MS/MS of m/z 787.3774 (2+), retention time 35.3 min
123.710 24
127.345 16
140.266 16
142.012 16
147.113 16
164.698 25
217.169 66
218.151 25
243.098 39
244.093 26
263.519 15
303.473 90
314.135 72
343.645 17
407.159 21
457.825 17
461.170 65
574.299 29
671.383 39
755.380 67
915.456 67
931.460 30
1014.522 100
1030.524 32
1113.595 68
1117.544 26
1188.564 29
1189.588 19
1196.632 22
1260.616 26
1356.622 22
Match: [+42.0106]-AEAM[+15.9949]VVEDRPAEAK, almost certain
Modified residues: acetylation on the N-terminus and oxidation on M4
Elemental formula: C65H108N18O25S
Theoretical neutral mass: 1572.7454 Da
Explained intensity: 55%
Cleavages seen: 8 of 13
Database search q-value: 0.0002
Source protein: E3 ubiquitin-protein ligase Iruka (Iru, Q9VHI7)
Position in protein: 2-15
Peak assignments:
123.710 24 n/a
127.345 16 n/a
140.266 16 n/a
142.012 16 n/a
147.113 16 y1+
164.698 25 n/a
217.169 66 n/a
218.151 25 y2+
243.098 39 b2+
244.093 26 n/a
263.519 15 n/a
303.473 90 n/a
314.135 72 b3+
343.645 17 n/a
407.159 21 n/a
457.825 17 n/a
461.170 65 b4+
574.299 29 n/a
671.383 39 y6+
755.380 67 precursor-CH4SO++
915.456 67 y8+
931.460 30 n/a
1014.522 100 y9+
1030.524 32 n/a
1113.595 68 y10+
1117.544 26 n/a
1188.564 29 n/a
1189.588 19 n/a
1196.632 22 y11-CH4SO+
1260.616 26 y11+
1356.622 22 b12+

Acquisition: The sample comes from Drosophila melanogaster. The study examines how synthetic foldamers that mimic double-stranded DNA affect the chromatin-bound proteome, with a focus on interference with the origin recognition complex. Drosophila cells were grown with 10 µM foldamer or without foldamer for 48 h, then separated into subcellular fractions for proteomic comparison. Conditions of this sample: material: cultured cells; medium: Schneider's Drosophila medium; time: 48 h. Digestion protease: trypsin. Peptides were fragmented with HCD and the spectra were recorded on Q Exactive HF.